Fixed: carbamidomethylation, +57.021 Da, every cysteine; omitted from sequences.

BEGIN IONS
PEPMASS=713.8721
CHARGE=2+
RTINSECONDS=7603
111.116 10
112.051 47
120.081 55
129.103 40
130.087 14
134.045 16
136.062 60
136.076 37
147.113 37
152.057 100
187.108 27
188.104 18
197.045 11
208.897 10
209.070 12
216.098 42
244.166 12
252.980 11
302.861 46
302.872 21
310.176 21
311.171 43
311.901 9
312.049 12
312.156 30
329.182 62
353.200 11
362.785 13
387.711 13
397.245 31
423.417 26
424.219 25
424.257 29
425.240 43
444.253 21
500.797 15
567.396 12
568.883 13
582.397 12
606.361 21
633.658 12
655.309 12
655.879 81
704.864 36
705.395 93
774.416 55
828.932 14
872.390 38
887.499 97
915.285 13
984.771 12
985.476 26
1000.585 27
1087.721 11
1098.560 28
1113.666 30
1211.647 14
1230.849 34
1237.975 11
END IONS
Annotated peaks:
* 129.103 = y1-H2O
* 130.087 = y1-NH3
* 136.076 = Y immonium
* 147.113 = y1
* 188.104 = a2
* 216.098 = b2
* 310.176 = y2
* 311.171 = b3-H2O
* 312.156 = b3-NH3
* 329.182 = b3
* 353.200 = y6^2+
* 387.711 = y7-H3PO4^2+
* 424.219 = y3
* 424.257 = b4-H2O
* 425.240 = b4-NH3
* 444.253 = y8-H3PO4^2+
* 500.797 = y9-H3PO4^2+
* 704.864 = precursor-H2O^2+
* 705.395 = y6
* 774.416 = y7-H3PO4
* 872.390 = y7
* 887.499 = y8-H3PO4
* 985.476 = y8
* 1000.585 = y9-H3PO4
* 1098.560 = y9
* 1113.666 = y10-H3PO4
* 1211.647 = y10
Possible peptides:
* QSLLLS(ph)PALNYK, firm
Modifications: phosphorylation on S6; Chemical formula: C62H104N15O21P; Calculated mass: 1425.7269 Da; Precursor mass error: +1.9 ppm; Intensity explained: 55%; Backbone bonds with an ion: 8 of 11; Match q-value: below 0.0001; Protein match: Prickle-like protein 1 (PRICKLE1, Q96MT3); Position in protein: 348-359; Organism: Homo sapiens; Observed mass: 1425.730 Da; Stretches of unproven order: Q1-S2, P7-L9

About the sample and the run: Organism: Homo sapiens. Conditions of this sample: material: brain tissue, entorhinal cortex; clinical group: Alzheimer's disease (Braak stage III-IV); extract: Fe(III)-IMAC phosphopeptide enrichment. Peptides were generated by digestion with trypsin. Instrument: Q Exactive HF, HCD.